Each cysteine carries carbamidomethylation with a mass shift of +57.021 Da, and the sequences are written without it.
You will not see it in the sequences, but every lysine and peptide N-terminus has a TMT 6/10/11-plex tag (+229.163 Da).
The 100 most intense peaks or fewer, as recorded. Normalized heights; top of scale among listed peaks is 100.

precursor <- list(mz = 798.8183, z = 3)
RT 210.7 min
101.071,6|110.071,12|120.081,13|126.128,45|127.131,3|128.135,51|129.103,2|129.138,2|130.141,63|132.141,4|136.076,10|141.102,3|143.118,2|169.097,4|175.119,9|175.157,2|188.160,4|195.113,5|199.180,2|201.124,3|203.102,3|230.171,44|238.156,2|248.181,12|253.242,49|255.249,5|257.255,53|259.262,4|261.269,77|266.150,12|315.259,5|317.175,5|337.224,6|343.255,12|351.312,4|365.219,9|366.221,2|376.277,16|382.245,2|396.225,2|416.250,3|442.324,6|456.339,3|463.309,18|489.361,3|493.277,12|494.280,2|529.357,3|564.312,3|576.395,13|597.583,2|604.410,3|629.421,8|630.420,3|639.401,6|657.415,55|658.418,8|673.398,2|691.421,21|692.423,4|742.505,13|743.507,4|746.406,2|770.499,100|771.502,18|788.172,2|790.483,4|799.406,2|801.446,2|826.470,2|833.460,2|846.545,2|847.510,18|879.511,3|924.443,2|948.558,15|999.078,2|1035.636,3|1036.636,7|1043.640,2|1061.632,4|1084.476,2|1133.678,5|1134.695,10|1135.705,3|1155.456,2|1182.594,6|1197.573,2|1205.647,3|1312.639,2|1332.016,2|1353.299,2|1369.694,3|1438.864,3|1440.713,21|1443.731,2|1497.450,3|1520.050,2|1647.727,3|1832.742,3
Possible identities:
  LVSQLPPAVQALTGVDLSK	0.99
Mods: only the fixed ones | Molecular formula: C103[13C]8H190N24[15N]2O31 | Theoretical neutral mass: 2393.4299 Da | Precursor error: +1.3 ppm | Residues the ladder does not order: P6-A8, V9-L12
Labelled peaks: 770.499: b5, 130.141: reporter ion, 657.415: b4, 128.135: reporter ion, 126.128: reporter ion, 230.171: intact tag, 691.421: y4, 847.510: y6, 463.309: y2, 771.502: b5 13C, 376.277: y1, 948.558: y7, 742.505: a5, 576.395: y3, 493.277: internal PPAVQ, 266.150: internal PPA, 343.255: b1, 365.219: internal PPAV, 658.418: b4 13C, 629.421: a4, 442.324: b2, 101.071: immonium Q, 639.401: b4-H2O, 315.259: a1, 790.483: y5, 692.423: y4 13C, 743.507: a5 13C, 564.312: internal PPAVQA, 529.357: b3, 630.420: a4 13C, 1035.636: b8, 127.131: reporter ion, 1043.640: y8-H2O, 129.138: reporter ion, 494.280: internal PPAVQ 13C, 396.225: internal PAVQ, 366.221: internal PPAV 13C

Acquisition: Biological source: Mytilus galloprovincialis. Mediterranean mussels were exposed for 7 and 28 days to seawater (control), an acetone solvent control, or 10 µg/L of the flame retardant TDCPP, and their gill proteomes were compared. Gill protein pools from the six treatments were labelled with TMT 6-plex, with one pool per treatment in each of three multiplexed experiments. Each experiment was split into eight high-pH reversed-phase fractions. Experimental condition: run type: fraction series; material: gills; mixed conditions: control, solvent control (acetone) and TDCPP 10 µg/L at 7 and 28 days; extract: high pH reversed-phase peptide fraction; fraction: fraction 8. Protease: trypsin. Instrument: LTQ Orbitrap Elite.